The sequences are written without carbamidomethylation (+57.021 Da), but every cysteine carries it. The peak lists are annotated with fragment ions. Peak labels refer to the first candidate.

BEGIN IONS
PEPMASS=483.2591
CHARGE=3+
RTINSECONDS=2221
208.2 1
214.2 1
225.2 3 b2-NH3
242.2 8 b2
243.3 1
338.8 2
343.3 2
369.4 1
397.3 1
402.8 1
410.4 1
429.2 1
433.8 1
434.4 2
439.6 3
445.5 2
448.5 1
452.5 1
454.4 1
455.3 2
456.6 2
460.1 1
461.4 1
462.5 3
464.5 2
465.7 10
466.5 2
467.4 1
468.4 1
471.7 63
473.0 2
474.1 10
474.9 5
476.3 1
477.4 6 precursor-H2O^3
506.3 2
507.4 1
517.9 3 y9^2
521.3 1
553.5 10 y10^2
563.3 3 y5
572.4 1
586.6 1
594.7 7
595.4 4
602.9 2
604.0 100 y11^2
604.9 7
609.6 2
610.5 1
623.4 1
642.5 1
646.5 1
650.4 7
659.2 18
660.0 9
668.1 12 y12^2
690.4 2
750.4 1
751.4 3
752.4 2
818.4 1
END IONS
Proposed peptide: LQTATEKLEEASK - near certain, 99%
Elemental formula: C61H106N16O24
Monoisotopic mass: 1446.7566 Da
Error: -0.8 ppm
Intensity explained: 41%
Bond coverage: 5 of 12
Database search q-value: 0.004
Precursor neutral mass: 1446.755 Da
Order taken from the database: T5-L8, E9-K13

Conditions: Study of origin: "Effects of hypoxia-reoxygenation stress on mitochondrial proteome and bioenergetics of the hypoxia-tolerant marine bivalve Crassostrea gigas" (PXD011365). Sample origin: Magallana gigas. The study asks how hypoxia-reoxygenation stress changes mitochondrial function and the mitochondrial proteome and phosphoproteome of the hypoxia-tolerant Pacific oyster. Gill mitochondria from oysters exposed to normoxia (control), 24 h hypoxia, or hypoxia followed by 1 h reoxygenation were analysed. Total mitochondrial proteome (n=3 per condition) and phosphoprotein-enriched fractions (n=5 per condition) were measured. The sample: material: gill mitochondria; extract: phosphoprotein-enriched mitochondrial proteins. Digestion of the proteins employed trypsin. The method of fragmentation was CID. Fragments were measured at unit resolution, so match them within 0.5 m/z.